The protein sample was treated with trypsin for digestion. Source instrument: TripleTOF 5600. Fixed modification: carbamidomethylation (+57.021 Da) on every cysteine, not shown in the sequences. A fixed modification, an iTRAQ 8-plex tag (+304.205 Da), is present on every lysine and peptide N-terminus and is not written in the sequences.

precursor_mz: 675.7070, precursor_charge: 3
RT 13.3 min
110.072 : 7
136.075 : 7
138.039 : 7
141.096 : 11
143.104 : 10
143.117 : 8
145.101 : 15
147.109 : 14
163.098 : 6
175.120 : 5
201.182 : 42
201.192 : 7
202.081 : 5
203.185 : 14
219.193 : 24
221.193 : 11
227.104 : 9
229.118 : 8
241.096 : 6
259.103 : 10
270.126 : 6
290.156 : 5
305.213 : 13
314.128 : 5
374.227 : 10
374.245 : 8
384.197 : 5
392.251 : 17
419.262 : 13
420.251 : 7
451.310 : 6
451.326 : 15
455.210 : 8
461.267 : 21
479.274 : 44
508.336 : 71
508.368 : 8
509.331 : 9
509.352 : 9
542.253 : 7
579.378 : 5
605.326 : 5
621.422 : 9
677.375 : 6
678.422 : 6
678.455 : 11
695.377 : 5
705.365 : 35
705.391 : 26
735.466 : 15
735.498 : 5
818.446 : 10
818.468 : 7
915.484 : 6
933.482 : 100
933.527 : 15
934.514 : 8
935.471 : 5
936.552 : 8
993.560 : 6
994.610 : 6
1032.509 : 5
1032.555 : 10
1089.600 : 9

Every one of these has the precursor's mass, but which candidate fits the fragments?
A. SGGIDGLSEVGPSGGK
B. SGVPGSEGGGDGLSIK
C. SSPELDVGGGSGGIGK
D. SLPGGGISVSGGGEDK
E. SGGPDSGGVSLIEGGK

Answer: C (SSPELDVGGGSGGIGK).

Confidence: confident, 99%
Peak labels: 202.081 (GGS internal), 227.104 (PE internal), 229.118 (LD internal), 259.103 (GGGS internal), 305.213 (intact tag), 392.251 (b1), 451.326 (y1), 455.210 (PELD internal), 461.267 (b2-H2O), 479.274 (b2), 508.336 (y2), 621.422 (y3), 677.375 (a4), 678.455 (y4), 705.365 (b4), 735.466 (y5), 818.446 (b5), 915.484 (b6-H2O), 933.482 (b6), 936.552 (y8), 993.560 (y9), 1032.555 (b7)